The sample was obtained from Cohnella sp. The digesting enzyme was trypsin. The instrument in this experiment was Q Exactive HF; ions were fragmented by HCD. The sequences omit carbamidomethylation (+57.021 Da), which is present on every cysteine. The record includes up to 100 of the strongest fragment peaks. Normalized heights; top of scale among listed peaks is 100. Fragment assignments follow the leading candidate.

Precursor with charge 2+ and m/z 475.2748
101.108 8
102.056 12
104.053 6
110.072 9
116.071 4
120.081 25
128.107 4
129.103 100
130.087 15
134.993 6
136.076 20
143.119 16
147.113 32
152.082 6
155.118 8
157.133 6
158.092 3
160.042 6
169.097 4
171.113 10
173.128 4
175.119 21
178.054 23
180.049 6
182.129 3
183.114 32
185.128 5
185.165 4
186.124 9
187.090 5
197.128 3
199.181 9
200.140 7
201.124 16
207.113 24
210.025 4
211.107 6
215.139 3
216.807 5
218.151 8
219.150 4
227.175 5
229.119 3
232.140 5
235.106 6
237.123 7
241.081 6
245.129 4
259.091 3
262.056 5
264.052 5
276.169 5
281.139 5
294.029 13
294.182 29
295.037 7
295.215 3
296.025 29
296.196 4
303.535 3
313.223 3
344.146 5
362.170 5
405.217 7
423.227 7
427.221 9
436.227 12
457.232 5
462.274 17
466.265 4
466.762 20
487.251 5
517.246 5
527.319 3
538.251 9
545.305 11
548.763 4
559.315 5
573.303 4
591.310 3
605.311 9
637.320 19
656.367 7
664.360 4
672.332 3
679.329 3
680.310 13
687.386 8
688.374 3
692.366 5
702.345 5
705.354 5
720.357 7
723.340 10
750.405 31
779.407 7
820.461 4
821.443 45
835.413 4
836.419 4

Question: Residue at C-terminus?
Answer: Residue: lysine (K).

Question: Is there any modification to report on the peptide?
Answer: The answer is no.

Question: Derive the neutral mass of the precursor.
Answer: Neutral mass = 2 × (m/z − 1.00728) = 948.535 Da.

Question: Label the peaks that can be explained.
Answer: 147.113 [y(1) +K] | 294.182 [y(2) +F] | 423.227 [y(3) +E] | 538.251 [y(4) +D] | 637.320 [y(5) +V] | 750.405 [y(6) +I] | 821.443 [y(7) +A] | 200.140 [b(2) +KA] | 313.223 [b(3) +I] | 527.319 [b(5) +VD] | 656.367 [b(6) +E] | 129.103 [y(1)-H2O] | 130.087 [y(1)-NH3] | 405.217 [y(3)-H2O] | 182.129 [b(2)-H2O] | 183.114 [b(2)-NH3] | 295.215 [b(3)-H2O] | 296.196 [b(3)-NH3] | 101.108 [a(1)] | 466.265 [precursor-H2O++] | 466.762 [precursor-NH3++] | 344.146 [internal VDE] | 457.232 [internal IVDE] | 102.056 [E immonium] | 120.081 [F immonium]

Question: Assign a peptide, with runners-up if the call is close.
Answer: {"KAIVDEFK": "very strong"}

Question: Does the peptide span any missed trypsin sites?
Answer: 1 missed: after K1.

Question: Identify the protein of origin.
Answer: ABC transporter substrate-binding protein (KB449_10490, A0ABT6TEX3, Cohnella hashimotonis), residues 331 to 338.